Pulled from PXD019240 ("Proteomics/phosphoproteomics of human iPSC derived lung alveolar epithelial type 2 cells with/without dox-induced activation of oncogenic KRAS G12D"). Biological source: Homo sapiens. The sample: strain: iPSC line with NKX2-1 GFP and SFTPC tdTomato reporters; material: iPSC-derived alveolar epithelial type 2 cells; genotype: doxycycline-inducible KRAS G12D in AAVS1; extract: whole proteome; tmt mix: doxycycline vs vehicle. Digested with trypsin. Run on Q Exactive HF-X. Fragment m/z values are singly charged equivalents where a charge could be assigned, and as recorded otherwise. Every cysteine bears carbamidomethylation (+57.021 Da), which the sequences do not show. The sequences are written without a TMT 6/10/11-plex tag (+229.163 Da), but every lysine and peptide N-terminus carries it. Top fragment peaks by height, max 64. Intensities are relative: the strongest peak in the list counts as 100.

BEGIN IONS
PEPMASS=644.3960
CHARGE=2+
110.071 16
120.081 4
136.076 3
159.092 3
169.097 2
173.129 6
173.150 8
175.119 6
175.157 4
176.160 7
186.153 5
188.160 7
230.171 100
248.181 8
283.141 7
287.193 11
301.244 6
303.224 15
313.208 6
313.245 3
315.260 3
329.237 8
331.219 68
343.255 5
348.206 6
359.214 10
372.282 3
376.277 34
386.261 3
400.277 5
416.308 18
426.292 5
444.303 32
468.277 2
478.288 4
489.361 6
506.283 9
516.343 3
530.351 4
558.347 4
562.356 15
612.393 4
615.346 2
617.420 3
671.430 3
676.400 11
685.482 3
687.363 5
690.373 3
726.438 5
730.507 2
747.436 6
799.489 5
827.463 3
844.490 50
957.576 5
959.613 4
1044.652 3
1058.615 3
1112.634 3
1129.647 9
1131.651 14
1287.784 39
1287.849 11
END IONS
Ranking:
* TIPANWK	99%
Modified residues: only the fixed ones; Elemental formula: C55[13C]8H100N12[15N]2O14; Calculated mass: 1286.7753 Da; Bonds covered: 6 of 6; Source protein: AT-rich interactive domain-containing protein 4B (ARID4B, Q4LE39); Measured neutral mass: 1286.777 Da
Peak assignments: cleaved tag 230.171 | b1 331.219 | y5 844.490 | parent 1287.784 | y1 376.277 | b2 444.303 | a2 416.308 | a1 303.224 | y2 562.356 | y3 676.400 | PAN internal 283.141 | y4 747.436 | b2-18 426.292 | b5 726.438 | y6 957.576 | b4 612.393 | y5-17 827.463 | immonium W 159.092 | PA internal 169.097